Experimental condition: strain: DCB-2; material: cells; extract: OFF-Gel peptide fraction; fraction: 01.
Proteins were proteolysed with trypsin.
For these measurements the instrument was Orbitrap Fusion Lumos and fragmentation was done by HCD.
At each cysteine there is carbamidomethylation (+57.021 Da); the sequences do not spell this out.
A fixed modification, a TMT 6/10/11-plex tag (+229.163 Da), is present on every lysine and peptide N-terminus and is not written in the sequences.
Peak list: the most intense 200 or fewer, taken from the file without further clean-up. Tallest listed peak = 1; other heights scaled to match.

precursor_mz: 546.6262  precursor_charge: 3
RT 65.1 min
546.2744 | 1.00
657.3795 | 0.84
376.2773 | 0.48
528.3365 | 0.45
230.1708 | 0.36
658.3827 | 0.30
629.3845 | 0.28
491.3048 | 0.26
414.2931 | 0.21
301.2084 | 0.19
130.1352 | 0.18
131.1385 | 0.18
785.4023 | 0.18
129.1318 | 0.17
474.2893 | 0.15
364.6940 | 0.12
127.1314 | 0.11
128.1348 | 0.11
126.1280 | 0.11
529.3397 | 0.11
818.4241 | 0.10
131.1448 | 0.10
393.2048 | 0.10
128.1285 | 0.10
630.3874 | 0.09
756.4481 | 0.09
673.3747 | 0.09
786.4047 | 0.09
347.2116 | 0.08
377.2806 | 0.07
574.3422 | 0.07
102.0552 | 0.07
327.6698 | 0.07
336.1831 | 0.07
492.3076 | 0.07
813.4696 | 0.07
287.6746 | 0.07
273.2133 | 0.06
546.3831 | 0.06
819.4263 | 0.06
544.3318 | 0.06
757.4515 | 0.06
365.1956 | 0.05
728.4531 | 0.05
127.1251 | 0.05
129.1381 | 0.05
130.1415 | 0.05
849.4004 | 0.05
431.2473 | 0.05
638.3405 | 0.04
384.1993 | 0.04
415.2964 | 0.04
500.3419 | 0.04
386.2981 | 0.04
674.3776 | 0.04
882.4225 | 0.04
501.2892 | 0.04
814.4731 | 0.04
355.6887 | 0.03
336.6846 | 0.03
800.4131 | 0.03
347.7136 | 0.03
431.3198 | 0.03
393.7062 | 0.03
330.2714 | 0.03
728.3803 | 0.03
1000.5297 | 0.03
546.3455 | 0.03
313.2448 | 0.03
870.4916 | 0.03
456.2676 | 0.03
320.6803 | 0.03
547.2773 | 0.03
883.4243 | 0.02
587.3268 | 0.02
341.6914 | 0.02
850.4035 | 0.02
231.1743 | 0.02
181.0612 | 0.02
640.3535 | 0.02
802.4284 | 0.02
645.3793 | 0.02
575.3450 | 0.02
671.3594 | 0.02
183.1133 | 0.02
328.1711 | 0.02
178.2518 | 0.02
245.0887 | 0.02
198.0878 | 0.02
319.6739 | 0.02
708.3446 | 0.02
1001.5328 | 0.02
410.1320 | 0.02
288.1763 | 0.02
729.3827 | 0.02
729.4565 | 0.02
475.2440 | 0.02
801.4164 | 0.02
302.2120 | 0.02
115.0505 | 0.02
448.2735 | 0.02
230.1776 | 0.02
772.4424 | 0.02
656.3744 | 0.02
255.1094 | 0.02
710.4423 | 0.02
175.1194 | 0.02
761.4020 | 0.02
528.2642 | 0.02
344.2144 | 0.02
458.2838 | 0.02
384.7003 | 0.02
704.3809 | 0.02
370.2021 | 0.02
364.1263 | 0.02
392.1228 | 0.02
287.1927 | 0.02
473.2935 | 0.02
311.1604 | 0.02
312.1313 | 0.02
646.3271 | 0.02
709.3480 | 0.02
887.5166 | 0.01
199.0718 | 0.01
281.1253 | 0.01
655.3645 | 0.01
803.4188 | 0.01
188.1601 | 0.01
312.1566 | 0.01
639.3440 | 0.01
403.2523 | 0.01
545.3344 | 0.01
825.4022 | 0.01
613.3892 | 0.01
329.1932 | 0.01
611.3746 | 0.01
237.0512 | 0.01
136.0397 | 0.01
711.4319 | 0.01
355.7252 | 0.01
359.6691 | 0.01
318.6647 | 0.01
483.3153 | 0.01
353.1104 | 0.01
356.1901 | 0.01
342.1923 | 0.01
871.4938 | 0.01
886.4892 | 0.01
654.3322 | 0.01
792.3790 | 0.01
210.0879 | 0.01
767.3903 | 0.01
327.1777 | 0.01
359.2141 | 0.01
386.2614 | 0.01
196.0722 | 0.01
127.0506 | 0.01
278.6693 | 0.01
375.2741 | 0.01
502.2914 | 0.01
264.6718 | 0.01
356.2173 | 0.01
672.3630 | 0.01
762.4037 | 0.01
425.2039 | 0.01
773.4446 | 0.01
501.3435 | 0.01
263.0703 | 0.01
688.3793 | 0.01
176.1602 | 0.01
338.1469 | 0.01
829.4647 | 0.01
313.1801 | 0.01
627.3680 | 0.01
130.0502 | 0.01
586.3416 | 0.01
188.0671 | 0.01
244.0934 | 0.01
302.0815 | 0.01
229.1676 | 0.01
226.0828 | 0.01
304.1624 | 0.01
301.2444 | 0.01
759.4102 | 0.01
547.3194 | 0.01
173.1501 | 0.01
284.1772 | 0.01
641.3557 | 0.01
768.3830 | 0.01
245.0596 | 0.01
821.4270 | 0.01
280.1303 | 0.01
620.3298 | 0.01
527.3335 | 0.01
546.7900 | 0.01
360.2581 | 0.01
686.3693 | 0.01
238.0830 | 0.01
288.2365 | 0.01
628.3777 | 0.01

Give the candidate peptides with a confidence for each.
{"ALNEVGGNM(+31.99)DK": "very likely"}

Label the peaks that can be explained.
102.0552 = imm. E; 115.0505 = internal GG; 126.1280 = reporter ion; 127.1251 = reporter ion; 127.1314 = reporter ion; 128.1285 = reporter ion; 128.1348 = reporter ion; 129.1318 = reporter ion; 129.1381 = reporter ion; 130.1352 = reporter ion; 130.1415 = reporter ion; 131.1385 = reporter ion; 131.1448 = reporter ion; 226.0828 = internal NE-18; 230.1708 = cleaved tag; 231.1743 = cleaved tag isotope; 244.0934 = internal NE; 273.2133 = a1; 301.2084 = b1; 302.2120 = b1 isotope; 318.6647 = y3-18^2; 327.6698 = y3^2; 328.1711 = y3^2 isotope; 376.2773 = y1; 377.2806 = y1 isotope; 386.2981 = a2; 392.1228 = internal GGNM(+31.99); 414.2931 = b2; 415.2964 = b2 isotope; 473.2935 = y2-18; 491.3048 = y2; 492.3076 = y2 isotope; 500.3419 = a3; 501.3435 = a3 isotope; 528.3365 = b3; 529.3397 = b3 isotope; 629.3845 = a4; 630.3874 = a4 isotope; 640.3535 = b4-17; 641.3557 = b4-17 isotope; 654.3322 = y3; 657.3795 = b4; 658.3827 = b4 isotope; 728.4531 = a5; 729.4565 = a5 isotope; 756.4481 = b5; 757.4515 = b5 isotope; 768.3830 = y4; 813.4696 = b6; 814.4731 = b6 isotope; 825.4022 = y5; 870.4916 = b7; 871.4938 = b7 isotope; 882.4225 = y6; 883.4243 = y6 isotope

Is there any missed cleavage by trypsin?
Zero missed sites.

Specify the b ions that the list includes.
b1, b2, b3, b4, b5, b6 and b7.

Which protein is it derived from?
Elongation factor Ts (tsf, B8FRG4), residues 26 to 36.